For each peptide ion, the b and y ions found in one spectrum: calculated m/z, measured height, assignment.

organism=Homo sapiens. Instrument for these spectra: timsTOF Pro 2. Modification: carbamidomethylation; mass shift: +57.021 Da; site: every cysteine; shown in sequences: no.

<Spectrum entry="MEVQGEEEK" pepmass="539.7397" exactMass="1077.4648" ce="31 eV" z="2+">
<masses>405.198 261.090 719.321 591.262 818.389 947.432 360.159 534.241 276.155</masses>
<heights>1000 971 635 461 461 394 202 106 96</heights>
<assignment>"y3" "b2" "y6" "y5" "y7" "y8" "b3" "y4" "y2"</assignment>
</Spectrum>

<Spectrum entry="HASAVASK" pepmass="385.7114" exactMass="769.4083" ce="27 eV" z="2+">
<masses>367.172 562.320 466.241 537.278 209.103 633.357 296.135 624.310 475.287 404.250 234.145 305.182</masses>
<heights>1000 585 559 520 447 368 335 191 178 171 164 164</heights>
<assignment>"b4" "y6" "b5" "b6" "b2" "y7" "b3" "b7" "y5" "y4" "y2" "y3"</assignment>
</Spectrum>

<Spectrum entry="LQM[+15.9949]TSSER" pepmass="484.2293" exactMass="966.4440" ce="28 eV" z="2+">
<masses>854.367 726.309 391.194 304.162 242.150 577.265 490.233</masses>
<heights>1000 932 712 447 303 295 182</heights>
<assignment>"y7" "y6" "y3" "y2" "b2" "b5" "b4"</assignment>
</Spectrum>

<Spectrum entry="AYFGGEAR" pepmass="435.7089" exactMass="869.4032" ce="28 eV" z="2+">
<masses>489.242 636.310 799.373 246.156 439.198 432.220</masses>
<heights>1000 771 203 195 119 110</heights>
<assignment>"y5" "y6" "y7" "y2" "b4" "y4"</assignment>
</Spectrum>

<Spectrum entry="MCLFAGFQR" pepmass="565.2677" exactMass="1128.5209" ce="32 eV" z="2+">
<masses>725.373 578.305 507.267 838.457 292.078 405.162 998.488 450.246 552.231 303.178 623.268</masses>
<heights>1000 806 588 505 273 231 172 70 59 47 38</heights>
<assignment>"y6" "y5" "y4" "y7" "b2" "b3" "y8" "y3" "b4" "y2" "b5"</assignment>
</Spectrum>

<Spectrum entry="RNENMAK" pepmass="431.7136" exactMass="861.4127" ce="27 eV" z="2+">
<masses>514.237 645.277 400.194 271.151 716.314 218.150 349.190 463.233 706.319</masses>
<heights>1000 556 534 489 489 308 286 150 75</heights>
<assignment>"b4" "b5" "b3" "b2" "b6" "y2" "y3" "y4" "y6"</assignment>
</Spectrum>

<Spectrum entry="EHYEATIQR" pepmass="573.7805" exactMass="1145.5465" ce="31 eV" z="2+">
<masses>267.109 517.309 717.389 430.172 559.215 588.346 880.452 303.178 416.262 731.299 630.252</masses>
<heights>1000 874 842 832 716 716 705 610 411 126 116</heights>
<assignment>"b2" "y4" "y6" "b3" "b4" "y5" "y7" "y2" "y3" "b6" "b5"</assignment>
</Spectrum>

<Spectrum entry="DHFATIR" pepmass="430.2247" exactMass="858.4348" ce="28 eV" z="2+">
<masses>607.356 460.288 253.093 572.246 744.415 389.251 400.162 288.203 471.199</masses>
<heights>1000 374 357 151 136 73 33 28 25</heights>
<assignment>"y5" "y4" "b2" "b5" "y6" "y3" "b3" "y2" "b4"</assignment>
</Spectrum>

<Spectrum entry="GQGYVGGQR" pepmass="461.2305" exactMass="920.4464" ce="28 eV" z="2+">
<masses>417.220 736.374 360.199 516.289 679.352</masses>
<heights>1000 781 178 164 137</heights>
<assignment>"y4" "y7" "y3" "y5" "y6"</assignment>
</Spectrum>

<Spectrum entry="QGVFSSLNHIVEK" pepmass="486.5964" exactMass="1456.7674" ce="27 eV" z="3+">
<masses>513.783 370.208 625.367 636.851 313.187 470.267 432.224 665.362 285.156 375.224 276.155 587.317 852.494 488.308 1026.558 1173.626 739.410 426.751</masses>
<heights>1000 927 518 421 378 378 372 354 323 311 293 244 238 219 152 152 140 91</heights>
<assignment>"y9^2" "y6^2" "y5" "y11^2" "y5^2" "y8^2" "b4" "y12^2" "b3" "y3" "y2" "y10^2" "y7" "y4" "y9" "y10" "y6" "y7^2"</assignment>
</Spectrum>

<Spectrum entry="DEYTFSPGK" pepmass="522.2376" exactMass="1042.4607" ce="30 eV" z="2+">
<masses>301.187 245.077 636.335 535.287 509.188 388.219</masses>
<heights>1000 763 658 460 355 316</heights>
<assignment>"y3" "b2" "y6" "y5" "b4" "y4"</assignment>
</Spectrum>

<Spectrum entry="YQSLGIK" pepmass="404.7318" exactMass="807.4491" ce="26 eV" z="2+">
<masses>379.161 645.393 517.334 317.218 260.197 292.129 430.302</masses>
<heights>1000 900 800 633 617 517 433</heights>
<assignment>"b3" "y6" "y5" "y3" "y2" "b2" "y4"</assignment>
</Spectrum>